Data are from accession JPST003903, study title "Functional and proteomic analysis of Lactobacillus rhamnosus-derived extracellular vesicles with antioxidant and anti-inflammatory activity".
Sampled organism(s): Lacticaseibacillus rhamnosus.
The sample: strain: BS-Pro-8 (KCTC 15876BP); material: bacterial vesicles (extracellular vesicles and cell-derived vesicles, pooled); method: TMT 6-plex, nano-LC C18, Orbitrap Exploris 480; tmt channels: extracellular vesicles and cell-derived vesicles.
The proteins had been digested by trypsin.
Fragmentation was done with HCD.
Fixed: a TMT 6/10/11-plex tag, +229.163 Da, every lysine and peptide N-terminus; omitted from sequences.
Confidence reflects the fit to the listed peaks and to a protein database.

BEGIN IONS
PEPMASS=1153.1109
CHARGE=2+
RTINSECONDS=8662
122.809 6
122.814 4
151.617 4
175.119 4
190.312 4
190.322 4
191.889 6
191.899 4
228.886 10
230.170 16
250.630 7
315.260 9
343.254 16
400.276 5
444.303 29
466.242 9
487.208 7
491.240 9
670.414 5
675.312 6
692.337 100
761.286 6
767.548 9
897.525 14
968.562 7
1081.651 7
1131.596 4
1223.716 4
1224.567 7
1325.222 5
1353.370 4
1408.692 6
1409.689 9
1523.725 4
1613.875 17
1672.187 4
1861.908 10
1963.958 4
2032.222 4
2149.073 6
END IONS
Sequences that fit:
1. ITPAGIDAIAAAGFDPEYGAR (secure)
Mods: only the fixed ones
Elemental formula: C101[13C]4H162N25[15N]O32
Precursor error: +5.2 ppm
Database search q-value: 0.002
Observed mass: 2304.207 Da
Stretches of unproven order: P3-I6, A12-D15, P16-E17, Y18-A20
Labelled peaks: y1 at 175.119; y4 at 466.242; y6 at 692.337; y12 at 1224.567; y14 at 1408.692; y15 at 1523.725; y19 at 1861.908; b1 at 343.254; b2 at 444.303; b7 at 897.525; b8 at 968.562; b9 at 1081.651; b11 at 1223.716; b15 at 1613.875; y6-NH3 at 675.312; a1 at 315.260; intact tag at 230.170; y14 isotope at 1409.689